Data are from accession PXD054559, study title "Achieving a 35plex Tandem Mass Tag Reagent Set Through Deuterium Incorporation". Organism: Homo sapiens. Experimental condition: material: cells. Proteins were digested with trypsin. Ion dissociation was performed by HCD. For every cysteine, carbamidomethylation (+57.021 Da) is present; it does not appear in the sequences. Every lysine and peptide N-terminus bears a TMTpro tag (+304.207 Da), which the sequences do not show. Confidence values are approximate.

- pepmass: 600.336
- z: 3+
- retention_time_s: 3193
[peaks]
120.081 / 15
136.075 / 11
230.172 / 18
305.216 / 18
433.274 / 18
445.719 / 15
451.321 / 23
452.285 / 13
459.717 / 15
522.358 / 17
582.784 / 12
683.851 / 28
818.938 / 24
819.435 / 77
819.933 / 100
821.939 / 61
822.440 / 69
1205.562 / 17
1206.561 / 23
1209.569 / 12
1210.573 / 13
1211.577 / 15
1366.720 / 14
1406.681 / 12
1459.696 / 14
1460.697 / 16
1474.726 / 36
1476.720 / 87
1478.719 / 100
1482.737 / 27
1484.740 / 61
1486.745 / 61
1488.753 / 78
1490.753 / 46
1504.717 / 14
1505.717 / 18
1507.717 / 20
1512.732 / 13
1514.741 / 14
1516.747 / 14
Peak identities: y1 451.321, y2 522.358, y9 1366.720, b1 433.274, imm. F 120.081, imm. Y 136.075, intact tag 305.216
Top hit: QYGNEVFLAK with a sodium ion in place of a proton (+21.982 Da) (unlocalised) [25%] or something unlisted [75%]